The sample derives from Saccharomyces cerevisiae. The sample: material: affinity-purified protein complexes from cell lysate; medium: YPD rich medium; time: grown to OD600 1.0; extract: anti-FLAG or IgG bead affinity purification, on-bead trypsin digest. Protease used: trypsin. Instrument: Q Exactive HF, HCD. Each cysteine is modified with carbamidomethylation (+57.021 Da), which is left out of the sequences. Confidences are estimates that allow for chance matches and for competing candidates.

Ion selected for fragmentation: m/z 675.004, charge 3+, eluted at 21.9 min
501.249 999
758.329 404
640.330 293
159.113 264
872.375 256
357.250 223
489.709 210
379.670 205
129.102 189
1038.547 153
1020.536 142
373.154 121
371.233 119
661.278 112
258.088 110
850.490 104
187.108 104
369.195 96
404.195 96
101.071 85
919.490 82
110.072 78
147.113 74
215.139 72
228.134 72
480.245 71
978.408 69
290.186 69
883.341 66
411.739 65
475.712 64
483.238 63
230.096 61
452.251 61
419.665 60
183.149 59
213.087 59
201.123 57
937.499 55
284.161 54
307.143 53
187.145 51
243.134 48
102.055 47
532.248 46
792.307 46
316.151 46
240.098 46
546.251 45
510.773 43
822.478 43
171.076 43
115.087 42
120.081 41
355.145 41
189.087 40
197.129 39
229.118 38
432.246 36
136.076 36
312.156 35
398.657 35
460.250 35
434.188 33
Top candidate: KLEPS(+27.99)GPISTINPCPPCK (moderate, 70%) or KLEPSGPIS(+27.99)TINPCPPCK (very weak, 15%) or other (very weak, 15%)
Precursor neutral mass: 2021.990 Da
Assigned peaks under the best match:
102.055  immonium E
129.102  y1-18
147.113  y1
171.076  internal-ST-18
187.145  internal-TI-28
189.087  internal-ST
197.129  internal-TI-18
201.123  internal-IS
213.087  internal-PS(+27.99)
215.139  internal-TI
228.134  internal-IN
243.134  internal-LE
307.143  y2
312.156  b6-17^2+
355.145  internal-PCP
369.195  b7^2+
371.233  b3
379.670  y6^2+
404.195  y3
460.250  b9-18^2+
480.245  internal-PS(+27.99)GPI
483.238  y4-18
501.249  y4
510.773  b10-18^2+
640.330  b6
661.278  y5
758.329  y6
872.375  y7
919.490  b9-18
937.499  b9
1020.536  b10-18
1038.547  b10